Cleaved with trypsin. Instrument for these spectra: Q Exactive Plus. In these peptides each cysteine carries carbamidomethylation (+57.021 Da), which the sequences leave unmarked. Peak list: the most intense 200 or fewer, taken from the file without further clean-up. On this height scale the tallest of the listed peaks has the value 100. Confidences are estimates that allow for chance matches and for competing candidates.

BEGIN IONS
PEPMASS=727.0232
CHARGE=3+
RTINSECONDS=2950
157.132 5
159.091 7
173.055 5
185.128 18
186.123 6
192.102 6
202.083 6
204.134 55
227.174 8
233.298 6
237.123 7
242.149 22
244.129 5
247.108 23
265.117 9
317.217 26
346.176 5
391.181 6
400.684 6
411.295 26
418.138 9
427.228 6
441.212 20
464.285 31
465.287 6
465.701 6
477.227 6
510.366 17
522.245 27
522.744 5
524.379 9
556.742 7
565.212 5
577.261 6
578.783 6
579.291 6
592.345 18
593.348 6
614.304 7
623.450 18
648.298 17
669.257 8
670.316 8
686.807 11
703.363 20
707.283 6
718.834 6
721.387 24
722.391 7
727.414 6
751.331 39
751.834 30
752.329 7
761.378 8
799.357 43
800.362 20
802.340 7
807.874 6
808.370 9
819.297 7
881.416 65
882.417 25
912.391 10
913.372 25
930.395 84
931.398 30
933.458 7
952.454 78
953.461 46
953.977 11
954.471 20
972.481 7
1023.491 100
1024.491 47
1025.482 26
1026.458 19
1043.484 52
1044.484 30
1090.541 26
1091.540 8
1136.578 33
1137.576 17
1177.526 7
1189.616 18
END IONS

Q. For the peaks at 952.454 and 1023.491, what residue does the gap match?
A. Taking the difference yields 71.037, in agreement with alanine (A), residue mass 71.037.

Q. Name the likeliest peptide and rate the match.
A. IQGQNEEMLLAACEQFLGK
Reliability: secure

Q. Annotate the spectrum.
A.
204.134: y2
317.217: y3
464.285: y4
592.345: y5
721.387: y6
881.416: y7
441.212: y7^2
952.454: y8
1023.491: y9
1136.578: y10
242.149: b2
427.228: b4
670.316: b6
799.357: b7
930.395: b8
1043.484: b9
186.123: y2-H2O
912.391: b8-H2O
913.372: b8-NH3
1026.458: b9-NH3
157.132: int. LA-CO
185.128: int. LA
227.174: int. LL
418.138: int. CEQ
465.287: y4 iso1
593.348: y5 iso1
722.391: y6 iso1
800.362: b7 iso1
882.417: y7 iso1
931.398: b8 iso1
953.461: y8 iso1
954.471: y8 iso2
1024.491: y9 iso1
1044.484: b9 iso1
1137.576: y10 iso1